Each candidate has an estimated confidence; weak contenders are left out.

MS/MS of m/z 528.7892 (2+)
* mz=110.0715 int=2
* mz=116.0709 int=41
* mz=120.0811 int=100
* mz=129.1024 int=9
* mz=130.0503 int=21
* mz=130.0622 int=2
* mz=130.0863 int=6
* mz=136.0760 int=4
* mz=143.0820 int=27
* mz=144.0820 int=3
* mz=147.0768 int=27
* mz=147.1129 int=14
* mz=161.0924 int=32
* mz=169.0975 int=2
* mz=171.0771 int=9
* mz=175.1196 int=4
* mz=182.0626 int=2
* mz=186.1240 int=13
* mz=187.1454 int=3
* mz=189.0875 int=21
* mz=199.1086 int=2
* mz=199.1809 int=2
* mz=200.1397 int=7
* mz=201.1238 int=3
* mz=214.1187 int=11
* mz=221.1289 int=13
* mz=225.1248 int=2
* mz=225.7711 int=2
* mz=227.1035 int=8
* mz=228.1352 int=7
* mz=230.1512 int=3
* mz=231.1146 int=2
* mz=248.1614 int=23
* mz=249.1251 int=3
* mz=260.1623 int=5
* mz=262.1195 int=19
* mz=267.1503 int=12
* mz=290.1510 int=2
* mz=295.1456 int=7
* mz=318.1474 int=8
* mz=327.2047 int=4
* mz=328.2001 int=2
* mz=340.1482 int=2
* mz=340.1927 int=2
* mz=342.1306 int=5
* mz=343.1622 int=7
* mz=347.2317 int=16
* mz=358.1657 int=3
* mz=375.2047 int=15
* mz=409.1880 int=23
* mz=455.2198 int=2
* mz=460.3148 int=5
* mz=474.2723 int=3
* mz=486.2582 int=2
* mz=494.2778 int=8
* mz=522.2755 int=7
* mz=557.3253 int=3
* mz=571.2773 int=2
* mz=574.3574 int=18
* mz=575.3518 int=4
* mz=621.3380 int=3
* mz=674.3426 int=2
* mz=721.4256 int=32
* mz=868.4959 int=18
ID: STFFNIVTK (0.99)
Mods: none | Formula: C50H77N11O14 | Calculated monoisotopic mass: 1055.5651 Da | Error: -1.2 ppm | Bond coverage: 7 of 8 | Observed mass: 1055.564 Da
Peak annotations:
mz,ion
147.11,y_1
248.16,y_2
347.23,y_3
460.31,y_4
574.36,y_5
721.43,y_6
868.50,y_7
189.09,b_2
129.10,y_1-H2O
130.09,y_1-NH3
230.15,y_2-H2O
557.33,y_5-NH3
171.08,b_2-H2O
318.15,b_3-H2O
161.09,a_2
200.14,internal NI-CO
201.12,internal VT
221.13,internal TF-CO
228.14,internal NI
231.11,internal TF-H2O
249.13,internal TF
262.12,internal FN
267.15,internal FF-CO
295.15,internal FF
327.20,internal NIV
375.20,internal FNI
409.19,internal FFN
474.27,internal FNIV
522.28,internal FFNI
120.08,F immonium

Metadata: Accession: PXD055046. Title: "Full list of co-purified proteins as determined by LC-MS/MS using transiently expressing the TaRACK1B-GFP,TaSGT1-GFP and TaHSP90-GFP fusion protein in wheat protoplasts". Taxonomy: Triticum aestivum. Sample conditions: material: protoplasts; genotype: transient expression of TaSGT1-GFP; treatment: bait TaSGT1-GFP; time: 16 h after transfection; extract: immunoprecipitation eluate. The protease used was trypsin. Ion dissociation was performed by HCD.